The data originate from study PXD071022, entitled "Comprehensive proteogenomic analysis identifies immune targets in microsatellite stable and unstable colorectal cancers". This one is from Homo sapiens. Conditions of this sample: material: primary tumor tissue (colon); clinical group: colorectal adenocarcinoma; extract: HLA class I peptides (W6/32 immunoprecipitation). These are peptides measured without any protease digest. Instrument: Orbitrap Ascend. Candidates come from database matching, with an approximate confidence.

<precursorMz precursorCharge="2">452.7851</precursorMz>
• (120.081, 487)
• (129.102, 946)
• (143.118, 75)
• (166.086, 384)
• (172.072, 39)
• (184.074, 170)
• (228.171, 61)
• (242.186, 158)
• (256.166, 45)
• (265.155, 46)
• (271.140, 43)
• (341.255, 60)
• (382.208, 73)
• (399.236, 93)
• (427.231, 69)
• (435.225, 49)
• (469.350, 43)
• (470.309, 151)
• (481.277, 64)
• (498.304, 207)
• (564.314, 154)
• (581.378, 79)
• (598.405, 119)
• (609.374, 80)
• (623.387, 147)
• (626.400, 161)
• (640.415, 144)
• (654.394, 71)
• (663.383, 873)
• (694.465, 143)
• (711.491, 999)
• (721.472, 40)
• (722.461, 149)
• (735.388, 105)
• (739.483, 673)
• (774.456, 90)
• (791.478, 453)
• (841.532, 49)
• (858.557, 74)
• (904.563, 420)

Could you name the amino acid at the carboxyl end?
Phenylalanine, i.e. F.

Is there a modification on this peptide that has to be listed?
None to report.

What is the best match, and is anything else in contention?
LKVKGNVF - 0.99

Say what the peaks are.
166.09 y(1) | 265.16 y(2) | 564.31 y(5) | 663.38 y(6) | 791.48 y(7) | 242.19 b(2) | 341.26 b(3) | 469.35 b(4) | 640.42 b(6) | 739.48 b(7) | 774.46 y(7)-NH3 | 623.39 b(6)-NH3 | 721.47 b(7)-H2O | 722.46 b(7)-NH3 | 711.49 a(7) | 904.56 precursor | 172.07 internal GN | 228.17 internal KV | 271.14 internal GNV | 399.24 internal VKGN | 120.08 imm(F)

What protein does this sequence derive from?
Large ribosomal subunit protein eL19 (RPL19, P84098), residues 125 to 132.

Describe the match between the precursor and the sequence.
Referenced to the computed m/z of 452.7844, the error is +1.6 ppm.

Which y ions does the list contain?
y1, y2, y5, y6 and y7.

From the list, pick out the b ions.
b2, b3, b4, b6 and b7.